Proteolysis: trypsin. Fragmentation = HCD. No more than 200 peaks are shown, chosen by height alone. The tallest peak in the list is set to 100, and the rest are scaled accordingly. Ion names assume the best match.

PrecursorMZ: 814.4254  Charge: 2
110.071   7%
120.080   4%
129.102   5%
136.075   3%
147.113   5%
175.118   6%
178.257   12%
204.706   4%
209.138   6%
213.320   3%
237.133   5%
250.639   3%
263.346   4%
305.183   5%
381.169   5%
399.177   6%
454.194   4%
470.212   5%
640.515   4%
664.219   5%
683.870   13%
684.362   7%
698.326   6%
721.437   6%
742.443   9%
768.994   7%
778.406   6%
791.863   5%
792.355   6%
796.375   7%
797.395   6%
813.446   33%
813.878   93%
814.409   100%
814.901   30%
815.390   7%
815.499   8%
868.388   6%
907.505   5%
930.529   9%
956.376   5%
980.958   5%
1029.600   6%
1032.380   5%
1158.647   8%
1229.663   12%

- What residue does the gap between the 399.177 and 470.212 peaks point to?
  The difference is 71.035, which corresponds to alanine (A), residue mass 71.037.

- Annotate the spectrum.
  110.071 -> imm(H), 120.080 -> imm(F), 129.102 -> y(1)-H2O, 147.113 -> y(1), 305.183 -> y(3), 381.169 -> b(3)-H2O, 399.177 -> b(3), 470.212 -> b(4), 683.870 -> y(13)^2, 698.326 -> b(6), 742.443 -> y(7), 868.388 -> b(8)-H2O, 930.529 -> y(9), 1029.600 -> y(10), 1158.647 -> y(11), 1229.663 -> y(12)

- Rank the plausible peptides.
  {"NFHAEVSTPQVLSAK": 0.99}